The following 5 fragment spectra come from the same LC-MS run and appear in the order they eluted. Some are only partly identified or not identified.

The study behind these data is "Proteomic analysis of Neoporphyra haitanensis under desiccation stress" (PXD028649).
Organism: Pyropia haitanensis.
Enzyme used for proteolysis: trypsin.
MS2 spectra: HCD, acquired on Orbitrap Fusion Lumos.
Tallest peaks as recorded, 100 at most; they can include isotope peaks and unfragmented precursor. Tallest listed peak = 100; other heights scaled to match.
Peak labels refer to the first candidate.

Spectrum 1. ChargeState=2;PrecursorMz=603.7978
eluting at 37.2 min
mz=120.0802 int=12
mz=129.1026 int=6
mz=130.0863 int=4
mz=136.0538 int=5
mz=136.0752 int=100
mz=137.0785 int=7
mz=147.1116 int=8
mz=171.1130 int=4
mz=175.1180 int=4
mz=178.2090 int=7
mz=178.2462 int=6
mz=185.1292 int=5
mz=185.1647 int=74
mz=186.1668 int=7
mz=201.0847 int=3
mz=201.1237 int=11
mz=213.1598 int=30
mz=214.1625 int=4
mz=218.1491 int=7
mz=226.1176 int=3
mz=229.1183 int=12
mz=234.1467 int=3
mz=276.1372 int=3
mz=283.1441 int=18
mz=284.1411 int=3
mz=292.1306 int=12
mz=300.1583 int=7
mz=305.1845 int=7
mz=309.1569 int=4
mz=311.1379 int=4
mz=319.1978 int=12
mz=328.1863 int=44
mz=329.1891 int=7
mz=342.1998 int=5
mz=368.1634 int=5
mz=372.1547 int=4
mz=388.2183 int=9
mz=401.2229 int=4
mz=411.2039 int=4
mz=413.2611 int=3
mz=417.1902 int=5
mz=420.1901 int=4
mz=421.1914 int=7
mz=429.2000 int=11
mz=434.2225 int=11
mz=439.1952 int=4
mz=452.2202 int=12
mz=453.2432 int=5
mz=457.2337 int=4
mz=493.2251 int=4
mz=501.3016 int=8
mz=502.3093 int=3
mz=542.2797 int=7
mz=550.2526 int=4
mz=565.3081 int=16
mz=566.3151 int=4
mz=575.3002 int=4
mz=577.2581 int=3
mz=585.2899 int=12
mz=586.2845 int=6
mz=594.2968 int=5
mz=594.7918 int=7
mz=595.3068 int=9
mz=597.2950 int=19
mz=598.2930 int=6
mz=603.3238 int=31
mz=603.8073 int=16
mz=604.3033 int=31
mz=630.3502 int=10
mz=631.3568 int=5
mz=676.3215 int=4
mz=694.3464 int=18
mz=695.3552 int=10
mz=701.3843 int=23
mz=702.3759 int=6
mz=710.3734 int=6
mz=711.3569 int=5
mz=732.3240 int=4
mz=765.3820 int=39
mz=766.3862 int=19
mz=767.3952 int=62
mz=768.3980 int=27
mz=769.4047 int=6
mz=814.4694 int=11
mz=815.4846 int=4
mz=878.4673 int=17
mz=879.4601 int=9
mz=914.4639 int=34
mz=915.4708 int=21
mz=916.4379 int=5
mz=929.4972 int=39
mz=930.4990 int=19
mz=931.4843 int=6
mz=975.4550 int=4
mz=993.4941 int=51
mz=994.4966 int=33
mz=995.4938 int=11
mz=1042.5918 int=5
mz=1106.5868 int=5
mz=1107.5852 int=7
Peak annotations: 147.1116 y(1), 218.1491 y(2), 319.1978 y(3), 434.2225 y(4), 597.2950 y(5), 710.3734 y(6), 767.3952 y(7), 914.4639 y(8), 292.1306 b(3), 439.1952 b(4), 129.1026 y(1)-18, 130.0863 y(1)-17, 201.1237 y(2)-17, 417.1902 y(4)-17, 421.1914 b(4)-18, 411.2039 a(4), 594.2968 p-18^2+, 594.7918 p-17^2+, 368.1634 YFG internal, 120.0802 imm F, 136.0752 imm Y, 137.0785 imm Y 13C, 598.2930 y(5) 13C, 768.3980 y(7) 13C, 769.4047 y(7) 13C2, 915.4708 y(8) 13C
Top candidate: GAYFGLYDTAK with an M+1 precursor (confidence 99%)

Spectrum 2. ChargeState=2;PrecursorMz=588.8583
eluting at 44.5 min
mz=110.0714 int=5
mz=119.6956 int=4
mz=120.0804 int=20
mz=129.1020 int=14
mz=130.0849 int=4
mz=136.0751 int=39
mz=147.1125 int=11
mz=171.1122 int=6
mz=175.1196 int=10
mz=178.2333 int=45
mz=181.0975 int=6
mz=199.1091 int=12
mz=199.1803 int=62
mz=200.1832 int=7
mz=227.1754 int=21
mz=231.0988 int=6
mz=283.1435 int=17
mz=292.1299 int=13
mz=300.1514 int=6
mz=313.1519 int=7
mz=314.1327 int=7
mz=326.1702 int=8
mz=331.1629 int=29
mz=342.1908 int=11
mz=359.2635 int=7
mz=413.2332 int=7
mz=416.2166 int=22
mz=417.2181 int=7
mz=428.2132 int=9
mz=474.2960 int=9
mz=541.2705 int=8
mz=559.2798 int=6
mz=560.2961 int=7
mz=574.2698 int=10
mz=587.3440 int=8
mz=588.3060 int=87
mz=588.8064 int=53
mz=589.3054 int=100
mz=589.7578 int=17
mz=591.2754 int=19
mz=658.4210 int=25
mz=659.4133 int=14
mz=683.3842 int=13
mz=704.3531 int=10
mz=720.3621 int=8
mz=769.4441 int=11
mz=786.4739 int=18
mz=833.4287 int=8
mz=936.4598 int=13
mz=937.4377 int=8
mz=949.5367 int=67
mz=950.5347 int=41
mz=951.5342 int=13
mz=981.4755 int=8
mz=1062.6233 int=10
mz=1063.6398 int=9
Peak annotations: 147.1125 y(1), 359.2635 y(3), 474.2960 y(4), 658.4210 y(6), 786.4739 y(7), 949.5367 y(8), 1062.6233 y(9), 227.1754 b(2), 129.1020 y(1)-18, 130.0849 y(1)-17, 769.4441 y(7)-17, 199.1803 a(2), 292.1299 YQ internal, 428.2132 QALD internal, 136.0751 imm Y, 200.1832 a(2) 13C, 950.5347 y(8) 13C, 951.5342 y(8) 13C2
Top candidate: IIYQALDIVK with an M+1 precursor (confidence 99%)

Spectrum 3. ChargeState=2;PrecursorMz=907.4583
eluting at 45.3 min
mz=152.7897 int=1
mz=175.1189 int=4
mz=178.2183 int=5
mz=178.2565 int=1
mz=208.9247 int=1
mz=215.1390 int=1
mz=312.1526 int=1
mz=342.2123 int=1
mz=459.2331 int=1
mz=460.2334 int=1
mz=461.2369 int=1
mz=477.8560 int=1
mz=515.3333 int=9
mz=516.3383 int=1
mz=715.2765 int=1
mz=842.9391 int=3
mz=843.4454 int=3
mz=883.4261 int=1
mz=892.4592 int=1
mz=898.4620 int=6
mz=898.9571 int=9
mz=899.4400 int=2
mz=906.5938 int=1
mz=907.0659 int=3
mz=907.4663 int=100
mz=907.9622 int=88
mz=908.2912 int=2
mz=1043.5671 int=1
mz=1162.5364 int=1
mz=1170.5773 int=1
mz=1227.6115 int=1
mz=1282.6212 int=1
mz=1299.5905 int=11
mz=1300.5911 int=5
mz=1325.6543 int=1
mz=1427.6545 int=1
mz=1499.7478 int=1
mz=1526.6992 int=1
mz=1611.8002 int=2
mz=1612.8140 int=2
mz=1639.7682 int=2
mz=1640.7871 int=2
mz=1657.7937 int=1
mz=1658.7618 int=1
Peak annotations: no ion series assigned
Top candidate: no reliable match

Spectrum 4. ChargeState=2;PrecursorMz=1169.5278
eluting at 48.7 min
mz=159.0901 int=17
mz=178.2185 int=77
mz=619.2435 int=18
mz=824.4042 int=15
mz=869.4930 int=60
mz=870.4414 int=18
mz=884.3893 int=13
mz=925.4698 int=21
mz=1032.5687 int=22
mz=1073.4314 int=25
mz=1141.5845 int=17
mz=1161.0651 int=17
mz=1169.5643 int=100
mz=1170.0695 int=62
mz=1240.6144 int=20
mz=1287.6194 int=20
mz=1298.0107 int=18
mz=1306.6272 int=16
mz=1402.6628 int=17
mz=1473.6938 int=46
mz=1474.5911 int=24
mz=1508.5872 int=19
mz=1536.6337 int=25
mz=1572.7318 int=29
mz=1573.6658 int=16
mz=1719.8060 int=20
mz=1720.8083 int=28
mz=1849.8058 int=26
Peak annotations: 824.4042 y(7), 1287.6194 y(11), 1402.6628 y(12), 1473.6938 y(13), 1572.7318 y(14), 1719.8060 y(15), 619.2435 b(5), 159.0901 imm W, 1720.8083 y(15) 13C
Top candidate: SDTWEFVADYQTAPSELQTK and a sodium ion in place of a proton (+21.982 Da), position not fixed by the fragments (confidence 40%)

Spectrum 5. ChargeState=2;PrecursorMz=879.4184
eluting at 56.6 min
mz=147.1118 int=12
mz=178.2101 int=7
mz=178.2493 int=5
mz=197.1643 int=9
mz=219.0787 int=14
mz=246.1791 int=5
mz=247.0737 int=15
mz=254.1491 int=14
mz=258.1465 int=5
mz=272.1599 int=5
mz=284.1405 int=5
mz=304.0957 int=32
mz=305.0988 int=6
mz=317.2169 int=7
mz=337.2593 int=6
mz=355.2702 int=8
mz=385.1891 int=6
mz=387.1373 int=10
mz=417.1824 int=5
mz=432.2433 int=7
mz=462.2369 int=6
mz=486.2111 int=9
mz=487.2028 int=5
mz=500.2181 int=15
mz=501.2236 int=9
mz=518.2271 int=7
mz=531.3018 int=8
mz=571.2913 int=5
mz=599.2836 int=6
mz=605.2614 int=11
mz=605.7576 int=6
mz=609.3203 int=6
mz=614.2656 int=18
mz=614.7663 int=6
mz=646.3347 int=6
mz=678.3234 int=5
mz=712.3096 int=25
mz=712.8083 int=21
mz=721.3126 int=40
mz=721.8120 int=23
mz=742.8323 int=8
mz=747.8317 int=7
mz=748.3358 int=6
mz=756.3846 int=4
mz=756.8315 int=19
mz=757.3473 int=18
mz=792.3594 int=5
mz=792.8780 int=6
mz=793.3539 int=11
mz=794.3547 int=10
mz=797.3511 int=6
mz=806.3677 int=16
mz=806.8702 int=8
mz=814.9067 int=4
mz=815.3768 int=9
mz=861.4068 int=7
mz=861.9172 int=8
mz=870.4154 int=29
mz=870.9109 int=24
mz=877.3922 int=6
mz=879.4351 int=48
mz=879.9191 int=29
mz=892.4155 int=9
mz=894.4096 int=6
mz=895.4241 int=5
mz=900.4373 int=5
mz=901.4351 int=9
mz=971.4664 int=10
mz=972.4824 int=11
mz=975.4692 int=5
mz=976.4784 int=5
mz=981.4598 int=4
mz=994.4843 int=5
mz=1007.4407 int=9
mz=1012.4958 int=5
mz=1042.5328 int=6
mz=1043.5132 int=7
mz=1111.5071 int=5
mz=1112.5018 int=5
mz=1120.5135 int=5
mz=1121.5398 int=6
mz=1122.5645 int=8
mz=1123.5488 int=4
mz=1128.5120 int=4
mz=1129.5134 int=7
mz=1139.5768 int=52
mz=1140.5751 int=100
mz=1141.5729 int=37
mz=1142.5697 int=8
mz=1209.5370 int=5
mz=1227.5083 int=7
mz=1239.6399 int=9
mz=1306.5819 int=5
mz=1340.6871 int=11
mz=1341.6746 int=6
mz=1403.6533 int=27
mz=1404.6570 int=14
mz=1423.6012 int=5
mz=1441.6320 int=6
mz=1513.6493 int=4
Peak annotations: 147.1118 y(1), 246.1791 y(2), 317.2169 y(3), 432.2433 y(4), 531.3018 y(5), 646.3347 y(6), 1112.5018 b(10), 1227.5083 b(11), 806.3677 y(15)-17^2+, 1423.6012 b(13)-18, 870.4154 p-18^2+, 806.8702 y(15)-17^2+ 13C, 870.9109 p-18^2+ 13C
Top candidate: ENAGYIEALLDVDAVK and a calcium ion in place of two protons (+37.947 Da), position not fixed by the fragments (confidence 40%) / DMGLSVPSAGSFFDTVK (confidence 20%)
The fragments do not clearly separate these candidates.